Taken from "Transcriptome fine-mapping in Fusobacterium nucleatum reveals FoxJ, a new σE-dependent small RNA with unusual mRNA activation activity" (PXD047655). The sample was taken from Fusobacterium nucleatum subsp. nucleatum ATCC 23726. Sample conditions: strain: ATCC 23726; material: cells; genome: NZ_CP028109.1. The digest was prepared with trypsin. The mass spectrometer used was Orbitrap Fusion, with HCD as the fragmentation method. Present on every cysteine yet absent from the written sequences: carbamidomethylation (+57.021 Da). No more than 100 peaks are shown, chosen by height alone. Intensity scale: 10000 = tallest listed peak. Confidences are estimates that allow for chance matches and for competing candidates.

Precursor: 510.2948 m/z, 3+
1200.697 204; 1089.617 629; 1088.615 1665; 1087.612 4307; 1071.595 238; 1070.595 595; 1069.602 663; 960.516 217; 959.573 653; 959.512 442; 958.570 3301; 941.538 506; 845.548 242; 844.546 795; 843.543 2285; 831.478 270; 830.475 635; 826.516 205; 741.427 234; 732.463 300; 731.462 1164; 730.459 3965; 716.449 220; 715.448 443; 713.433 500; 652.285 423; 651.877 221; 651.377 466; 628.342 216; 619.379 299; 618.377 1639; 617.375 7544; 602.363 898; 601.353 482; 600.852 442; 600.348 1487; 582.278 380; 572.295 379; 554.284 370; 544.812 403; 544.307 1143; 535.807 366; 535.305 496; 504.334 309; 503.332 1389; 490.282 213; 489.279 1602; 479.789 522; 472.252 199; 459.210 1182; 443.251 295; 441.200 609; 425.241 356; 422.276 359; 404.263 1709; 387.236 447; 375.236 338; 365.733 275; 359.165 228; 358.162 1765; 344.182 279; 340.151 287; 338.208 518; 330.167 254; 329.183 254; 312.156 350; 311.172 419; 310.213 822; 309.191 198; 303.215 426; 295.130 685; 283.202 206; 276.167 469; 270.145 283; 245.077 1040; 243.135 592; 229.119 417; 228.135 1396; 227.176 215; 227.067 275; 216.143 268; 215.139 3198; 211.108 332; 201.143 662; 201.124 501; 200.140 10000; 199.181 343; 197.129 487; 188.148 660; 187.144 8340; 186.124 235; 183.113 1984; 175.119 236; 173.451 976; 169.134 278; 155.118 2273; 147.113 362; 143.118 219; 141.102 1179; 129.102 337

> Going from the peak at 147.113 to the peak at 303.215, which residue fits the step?
The gap amounts to 156.102; the matching residue is arginine (R) at residue mass 156.101.

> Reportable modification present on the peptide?
No, nothing to report.

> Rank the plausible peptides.
1) NITLEDLINVTRK (almost certain, 99%)

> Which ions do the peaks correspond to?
[(129.102, "y1-H2O"), (147.113, "y1"), (183.113, "internal-VT-H2O"), (187.144, "internal-IT-CO"), (188.148, "internal-IT-CO 13C"), (197.129, "internal-IT-H2O"), (199.181, "internal-LI-CO"), (200.140, "a2"), (201.124, "internal-VT"), (201.143, "a2 13C"), (211.108, "b2-NH3"), (215.139, "internal-IT"), (216.143, "internal-IT 13C"), (227.067, "internal-ED-H2O"), (227.176, "internal-LI"), (228.135, "b2"), (229.119, "internal-DL"), (243.135, "internal-LE"), (245.077, "internal-ED"), (303.215, "y2"), (309.191, "y5²⁺"), (311.172, "b3-H2O"), (312.156, "b3-NH3"), (329.183, "b3"), (340.151, "internal-LED-H2O"), (344.182, "internal-TLE"), (358.162, "internal-LED"), (359.165, "internal-LED 13C"), (365.733, "y6²⁺"), (387.236, "y3-NH3"), (404.263, "y3"), (422.276, "y7²⁺"), (425.241, "b4-NH3"), (459.210, "internal-TLED"), (479.789, "y8²⁺"), (503.332, "y4"), (504.334, "y4 13C"), (535.305, "y9-H2O²⁺"), (535.807, "y9-H2O²⁺ 13C"), (544.307, "y9²⁺"), (544.812, "y9²⁺ 13C"), (554.284, "b5-NH3"), (600.348, "y5-NH3"), (601.353, "y5-NH3 13C"), (617.375, "y5"), (618.377, "y5 13C"), (619.379, "y5 13C2"), (651.377, "y11²⁺"), (651.877, "y11²⁺ 13C"), (713.433, "y6-NH3"), (730.459, "y6"), (731.462, "y6 13C"), (732.463, "y6 13C2"), (826.516, "y7-NH3"), (843.543, "y7"), (844.546, "y7 13C"), (845.548, "y7 13C2"), (941.538, "y8-NH3"), (958.570, "y8"), (959.573, "y8 13C"), (1069.602, "y9-H2O"), (1087.612, "y9"), (1088.615, "y9 13C"), (1089.617, "y9 13C2"), (1200.697, "y10")]

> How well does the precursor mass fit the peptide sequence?
The calculated m/z comes out at 510.2946, for an error of +0.3 ppm.

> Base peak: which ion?
For m/z 200.140, the assignment is a2: the first 2 residues (NI), charge 1+, minus CO.